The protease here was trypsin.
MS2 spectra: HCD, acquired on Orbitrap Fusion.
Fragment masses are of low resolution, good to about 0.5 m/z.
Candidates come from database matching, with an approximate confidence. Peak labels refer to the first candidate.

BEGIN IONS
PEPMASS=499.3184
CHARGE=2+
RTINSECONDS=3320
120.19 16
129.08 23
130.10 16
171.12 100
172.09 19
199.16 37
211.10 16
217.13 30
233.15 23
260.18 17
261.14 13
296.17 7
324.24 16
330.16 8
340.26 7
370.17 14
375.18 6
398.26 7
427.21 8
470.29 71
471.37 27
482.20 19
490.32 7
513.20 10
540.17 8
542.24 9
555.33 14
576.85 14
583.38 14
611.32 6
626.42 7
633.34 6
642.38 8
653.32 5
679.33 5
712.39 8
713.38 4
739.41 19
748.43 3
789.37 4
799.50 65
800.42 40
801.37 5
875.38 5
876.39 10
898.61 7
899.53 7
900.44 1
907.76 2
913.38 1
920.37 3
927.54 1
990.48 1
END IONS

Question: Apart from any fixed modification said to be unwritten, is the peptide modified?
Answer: No modification to report.

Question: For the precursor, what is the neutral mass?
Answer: Evaluating 2 × (m/z − 1.00728) gives 996.622 Da.

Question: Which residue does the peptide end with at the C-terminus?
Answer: K, that is, lysine.

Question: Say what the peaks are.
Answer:
ion	m/z
y2	260.18
y4	470.29
y5	583.38
y6	712.39
y7	799.50
y8	898.61
b2	199.16
y1-H2O	129.08
a2	171.12
parent-H2O++	490.32
y4 isotope	471.37
y6 isotope	713.38
y7 isotope	800.42

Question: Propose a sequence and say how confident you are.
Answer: VVSEIPLLK (confidence 99%)

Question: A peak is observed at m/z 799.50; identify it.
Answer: m/z 799.50 corresponds to y7, i.e. the last 7 residues (SEIPLLK), charge 1+.